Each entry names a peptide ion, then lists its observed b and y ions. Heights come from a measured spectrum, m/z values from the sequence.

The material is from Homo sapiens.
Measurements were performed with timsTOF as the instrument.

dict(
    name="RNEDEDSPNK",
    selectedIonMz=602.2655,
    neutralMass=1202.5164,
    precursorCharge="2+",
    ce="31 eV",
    mz_array=[271.1513, 358.2085, 445.2405, 515.2208, 644.2634, 689.3101, 759.2904, 804.3370, 846.3224, 1047.4225, 1057.4181],
    intensity_array=[999, 495, 747, 448, 710, 411, 625, 290, 728, 121, 215],
    annotation=["b2", "y3", "y4", "b4", "b5", "y6", "b6", "y7", "b7", "y9", "b9"]
)

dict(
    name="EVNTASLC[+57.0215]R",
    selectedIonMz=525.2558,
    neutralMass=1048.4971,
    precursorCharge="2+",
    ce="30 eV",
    mz_array=[229.1183, 335.1496, 343.1612, 448.2337, 535.2657, 606.3028, 707.3505, 715.3621, 821.3934, 920.4619],
    intensity_array=[324, 367, 363, 344, 833, 999, 659, 162, 474, 118],
    annotation=["b2", "y2", "b3", "y3", "y4", "y5", "y6", "b7", "y7", "y8"]
)

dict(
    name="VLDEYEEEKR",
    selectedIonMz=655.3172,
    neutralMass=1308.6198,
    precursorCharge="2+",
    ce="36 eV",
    mz_array=[303.2139, 328.1867, 432.2565, 457.2293, 561.2991, 620.2926, 690.3417, 853.4050, 982.4476, 1097.4746, 1210.5586],
    intensity_array=[999, 631, 114, 438, 605, 754, 762, 210, 727, 500, 622],
    annotation=["y2", "b3", "y3", "b4", "y4", "b5", "y5", "y6", "y7", "y8", "y9"]
)

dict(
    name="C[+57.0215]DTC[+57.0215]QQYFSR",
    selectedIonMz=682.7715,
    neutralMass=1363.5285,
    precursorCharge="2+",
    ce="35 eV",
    mz_array=[262.1510, 276.0649, 409.2194, 537.1432, 572.2827, 665.2018, 700.3413, 793.2604, 828.3999, 988.4305, 1089.4781, 1204.5051],
    intensity_array=[698, 462, 967, 784, 644, 462, 978, 107, 451, 537, 719, 999],
    annotation=["y2", "b2", "y3", "b4", "y4", "b5", "y5", "b6", "y6", "y7", "y8", "y9"]
)

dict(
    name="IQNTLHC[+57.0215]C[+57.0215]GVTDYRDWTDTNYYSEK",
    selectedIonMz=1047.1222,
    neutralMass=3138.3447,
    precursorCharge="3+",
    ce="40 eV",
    mz_array=[363.1874, 457.2405, 707.3835, 870.8787, 1118.4810, 1285.5210],
    intensity_array=[636, 444, 596, 535, 858, 999],
    annotation=["y3", "b4", "b6", "y13^2", "b18^2", "y20^2"]
)

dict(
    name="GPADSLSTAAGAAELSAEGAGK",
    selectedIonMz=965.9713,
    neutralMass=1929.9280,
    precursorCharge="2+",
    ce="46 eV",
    mz_array=[332.1928, 341.1456, 428.1776, 461.2354, 532.2726, 541.2617, 619.3046, 628.2937, 729.3414, 732.3887, 800.3785, 861.4312, 871.4156, 928.4371, 932.4683, 999.4742, 1003.5055, 1060.5270, 1131.5641, 1202.6012, 1303.6488, 1390.6809],
    intensity_array=[970, 653, 403, 240, 692, 528, 307, 432, 605, 807, 634, 672, 643, 739, 96, 125, 999, 615, 519, 432, 183, 230],
    annotation=["y4", "b4", "b5", "y5", "y6", "b6", "y7", "b7", "b8", "y8", "b9", "y9", "b10", "b11", "y10", "b12", "y11", "y12", "y13", "y14", "y15", "y16"]
)

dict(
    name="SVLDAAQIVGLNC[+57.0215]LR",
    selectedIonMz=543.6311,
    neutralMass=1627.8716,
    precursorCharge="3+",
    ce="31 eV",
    mz_array=[415.2187, 448.2337, 486.2558, 557.2930, 562.2766, 675.3607, 732.3821, 831.4506, 944.5346, 1072.5931],
    intensity_array=[451, 999, 564, 356, 519, 485, 508, 316, 497, 333],
    annotation=["b4", "y3", "b5", "b6", "y4", "y5", "y6", "y7", "y8", "y9"]
)